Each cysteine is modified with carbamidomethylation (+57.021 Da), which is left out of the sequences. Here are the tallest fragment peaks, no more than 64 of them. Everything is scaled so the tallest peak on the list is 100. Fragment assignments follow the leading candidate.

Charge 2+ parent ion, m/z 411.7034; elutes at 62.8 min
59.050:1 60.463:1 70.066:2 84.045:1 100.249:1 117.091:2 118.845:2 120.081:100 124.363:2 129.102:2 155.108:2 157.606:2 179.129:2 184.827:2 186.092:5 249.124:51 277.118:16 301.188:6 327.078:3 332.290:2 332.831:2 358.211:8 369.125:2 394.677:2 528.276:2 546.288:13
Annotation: y3 +PGK 301.188; y4 +G 358.211; y6 +ST 546.288; b2 +FE 277.118; y1-H2O 129.102; y6-H2O 528.276; a2 249.124; immonium P 70.066; immonium E-H2O 84.045; immonium F 120.081
Putative IDs:
* FESTGPGK (confidence 0.90)
Theoretical neutral mass: 821.3919 Da
Mass error: +0.4 ppm
Cleavages seen: 3 of 7

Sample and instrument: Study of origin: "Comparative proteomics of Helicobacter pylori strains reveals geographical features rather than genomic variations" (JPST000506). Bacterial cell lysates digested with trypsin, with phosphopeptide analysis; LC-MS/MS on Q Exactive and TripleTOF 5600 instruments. The sample: organism: Helicobacter pylori. Digestion: trypsin.